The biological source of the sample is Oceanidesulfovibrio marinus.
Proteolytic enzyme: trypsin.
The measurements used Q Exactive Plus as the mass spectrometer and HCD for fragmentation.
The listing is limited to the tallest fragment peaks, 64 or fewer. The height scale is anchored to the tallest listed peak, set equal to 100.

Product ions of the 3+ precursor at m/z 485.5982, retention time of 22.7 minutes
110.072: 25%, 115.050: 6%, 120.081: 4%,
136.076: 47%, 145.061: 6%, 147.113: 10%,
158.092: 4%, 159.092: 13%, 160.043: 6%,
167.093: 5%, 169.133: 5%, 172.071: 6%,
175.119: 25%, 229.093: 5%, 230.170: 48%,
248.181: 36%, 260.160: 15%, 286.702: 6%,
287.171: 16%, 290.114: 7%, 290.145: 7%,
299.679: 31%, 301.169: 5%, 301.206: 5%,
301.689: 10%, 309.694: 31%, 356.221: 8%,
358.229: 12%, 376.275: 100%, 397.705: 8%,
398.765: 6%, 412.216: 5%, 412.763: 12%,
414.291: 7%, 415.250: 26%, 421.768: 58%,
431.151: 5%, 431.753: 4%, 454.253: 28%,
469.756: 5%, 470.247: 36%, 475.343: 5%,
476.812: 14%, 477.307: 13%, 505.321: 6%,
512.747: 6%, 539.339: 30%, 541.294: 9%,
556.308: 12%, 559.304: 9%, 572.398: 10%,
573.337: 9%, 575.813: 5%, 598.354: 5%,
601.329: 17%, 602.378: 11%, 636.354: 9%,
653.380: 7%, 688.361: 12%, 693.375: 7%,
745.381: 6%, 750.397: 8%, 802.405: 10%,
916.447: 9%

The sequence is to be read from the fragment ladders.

The precursor appears at m/z 485.5982 with charge 3+; its neutral mass is 1453.773 Da.

Here is the y series, read from the C-terminus and starting from water plus a proton (19.018):
y1 376.275: +357.257 = K(+229.16)
y2 539.339: +163.064 = Y
y3 653.380: +114.041 = N
From the final y ion to the full peptide (MH+): 801.40 = a gap, not read here

The b series goes from the N-terminus, and its starting value is a proton (1.007):
b1 358.229: +357.222 = Q with the terminal +229.16
b2 415.250: +57.021 = G
b3 601.329: +186.079 = W
b4 688.361: +87.032 = S
b5 745.381: +57.020 = G
b6 802.405: +57.024 = G
b7 916.447: +114.042 = N
How far from the last b ion to MH+ minus water? 520.32 = a gap (could be K(+229.16) + Y, in either order)

The sequence assigned to this spectrum is [TMT6plex]-QGWSGGNYK[TMT6plex], and its computed mass is 1453.772 Da.

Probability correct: 99%
Peak labels: {"136.076": "imm Y", "159.092": "imm W", "229.093": "internal GGN", "230.170": "tag ion", "358.229": "b1", "376.275": "y1", "415.250": "b2", "539.339": "y2", "573.337": "a3", "601.329": "b3", "636.354": "y3-17", "653.380": "y3", "688.361": "b4", "693.375": "y4-17", "745.381": "b5", "750.397": "y5-17", "802.405": "b6", "916.447": "b7"}